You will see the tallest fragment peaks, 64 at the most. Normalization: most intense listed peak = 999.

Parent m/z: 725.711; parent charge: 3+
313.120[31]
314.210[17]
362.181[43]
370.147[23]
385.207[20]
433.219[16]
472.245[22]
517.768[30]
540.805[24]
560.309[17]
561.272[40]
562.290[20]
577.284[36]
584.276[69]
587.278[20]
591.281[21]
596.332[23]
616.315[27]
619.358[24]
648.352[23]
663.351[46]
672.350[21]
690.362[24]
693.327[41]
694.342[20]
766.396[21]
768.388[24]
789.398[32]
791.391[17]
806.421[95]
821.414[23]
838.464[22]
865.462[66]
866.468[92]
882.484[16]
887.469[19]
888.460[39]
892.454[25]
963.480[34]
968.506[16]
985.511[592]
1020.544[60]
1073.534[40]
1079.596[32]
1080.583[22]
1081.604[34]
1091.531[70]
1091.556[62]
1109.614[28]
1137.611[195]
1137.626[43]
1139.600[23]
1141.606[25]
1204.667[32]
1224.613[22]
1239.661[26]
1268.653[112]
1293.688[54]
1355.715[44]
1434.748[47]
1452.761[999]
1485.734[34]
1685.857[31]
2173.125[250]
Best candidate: STSK[hydroxyisobutyryl]SIMAAAGVPVVEGYHGK
Confidence: tentative
Precursor neutral mass: 2174.111 Da
What each peak is:
- y5, 561.27
- y7, 789.40
- y8, 888.46
- y9, 985.51
- y11, 1141.61
- y15, 1485.73
- y17, 1685.86
- b5, 577.28
- b6, 690.36
- b7, 821.41
- b8, 892.45
- b9, 963.48
- b10^2+, 517.77
- b11, 1091.53
- y11-18^2+, 562.29
- b4-18, 472.25
- b6-18, 672.35
- b11-18, 1073.53
- internal VVEG, 385.21

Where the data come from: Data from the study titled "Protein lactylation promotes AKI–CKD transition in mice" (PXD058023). Species of origin: Mus musculus. The study asks whether protein lactylation drives the transition from acute kidney injury to chronic kidney disease in mice. Severe and moderate ischemic AKI models (35 or 25 min bilateral renal ischemia) were compared, and the lactylome of kidney tissue was profiled over time after injury. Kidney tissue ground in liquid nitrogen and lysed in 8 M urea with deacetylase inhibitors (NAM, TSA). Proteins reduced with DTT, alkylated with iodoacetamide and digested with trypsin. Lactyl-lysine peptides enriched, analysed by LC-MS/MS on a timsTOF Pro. Conditions of this sample: material: kidney. Peptides were generated by digestion with trypsin. Instrument for these spectra: timsTOF Pro. Note that fragments of known charge are reported as if singly charged.